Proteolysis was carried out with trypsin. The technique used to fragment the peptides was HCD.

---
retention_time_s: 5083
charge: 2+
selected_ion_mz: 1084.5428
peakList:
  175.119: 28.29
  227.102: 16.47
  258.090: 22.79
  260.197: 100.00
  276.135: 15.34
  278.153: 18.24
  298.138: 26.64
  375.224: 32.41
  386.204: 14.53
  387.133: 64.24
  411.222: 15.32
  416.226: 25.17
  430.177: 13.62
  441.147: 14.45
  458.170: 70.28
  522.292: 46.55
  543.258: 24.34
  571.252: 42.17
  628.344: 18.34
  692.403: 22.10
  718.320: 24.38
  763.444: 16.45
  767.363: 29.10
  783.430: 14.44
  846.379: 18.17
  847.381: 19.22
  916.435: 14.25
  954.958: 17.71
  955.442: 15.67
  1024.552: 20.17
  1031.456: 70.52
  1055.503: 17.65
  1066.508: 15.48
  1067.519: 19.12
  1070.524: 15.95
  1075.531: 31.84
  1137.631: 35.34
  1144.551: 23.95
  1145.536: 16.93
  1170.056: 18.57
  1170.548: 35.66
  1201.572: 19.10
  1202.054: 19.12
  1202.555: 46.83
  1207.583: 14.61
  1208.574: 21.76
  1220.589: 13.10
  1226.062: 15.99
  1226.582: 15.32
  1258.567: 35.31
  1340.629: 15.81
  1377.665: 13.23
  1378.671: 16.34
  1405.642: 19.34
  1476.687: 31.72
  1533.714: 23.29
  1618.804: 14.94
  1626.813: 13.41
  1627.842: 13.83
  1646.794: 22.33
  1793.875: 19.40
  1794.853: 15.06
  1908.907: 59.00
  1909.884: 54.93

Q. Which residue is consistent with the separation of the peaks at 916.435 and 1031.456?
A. Gap 115.021: aspartate (D), residue mass 115.027.

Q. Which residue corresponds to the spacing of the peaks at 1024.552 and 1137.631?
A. That is a gap of 113.079, so it matches leucine or isoleucine (L/I) (residue mass 113.084).

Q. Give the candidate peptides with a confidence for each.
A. ATSRPGC(cam)SVDLGGFAGLFDLK [0.99]

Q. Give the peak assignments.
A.
260.197: y2
1031.456: b10
1908.907: b19
522.292: y4
1137.631: y11
1258.567: b13
375.224: y3
1075.531: precursor-H2O^2
1476.687: b15
767.363: b16^2
416.226: b4
1144.551: b11
1533.714: b16
1646.794: b17
692.403: y6
1024.552: y10
1793.875: b18
1405.642: b14
1201.572: b12
954.958: b19^2
763.444: y7
1378.671: a14 iso1
276.135: int. GFA
1618.804: a17
916.435: b9
1377.665: a14